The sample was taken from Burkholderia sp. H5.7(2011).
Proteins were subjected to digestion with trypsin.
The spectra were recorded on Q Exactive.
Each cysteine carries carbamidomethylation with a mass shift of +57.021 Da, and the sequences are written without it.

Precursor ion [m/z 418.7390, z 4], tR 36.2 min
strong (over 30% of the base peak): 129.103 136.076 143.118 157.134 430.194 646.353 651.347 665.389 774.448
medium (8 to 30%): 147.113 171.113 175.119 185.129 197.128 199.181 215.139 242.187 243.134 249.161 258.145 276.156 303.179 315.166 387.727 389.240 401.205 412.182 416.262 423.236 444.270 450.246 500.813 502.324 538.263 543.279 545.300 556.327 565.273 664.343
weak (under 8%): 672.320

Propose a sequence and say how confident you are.
KGEDIELLKTELQR
Reliability: 0.99

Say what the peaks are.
{"175.119": "y1", "303.179": "y2", "416.262": "y3", "545.300": "y4", "646.353": "y5", "774.448": "y6", "387.727": "y6²⁺", "444.270": "y7²⁺", "500.813": "y8²⁺", "315.166": "b3", "430.194": "b4", "543.279": "b5", "672.320": "b6", "556.327": "y9-H2O²⁺", "412.182": "b4-H2O"}

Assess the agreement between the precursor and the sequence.
Referenced to the computed m/z of 418.7374, the error is +3.9 ppm.

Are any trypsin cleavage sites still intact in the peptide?
2 in total, after K1 and K9.

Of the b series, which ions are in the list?
b3, b4, b5 and b6.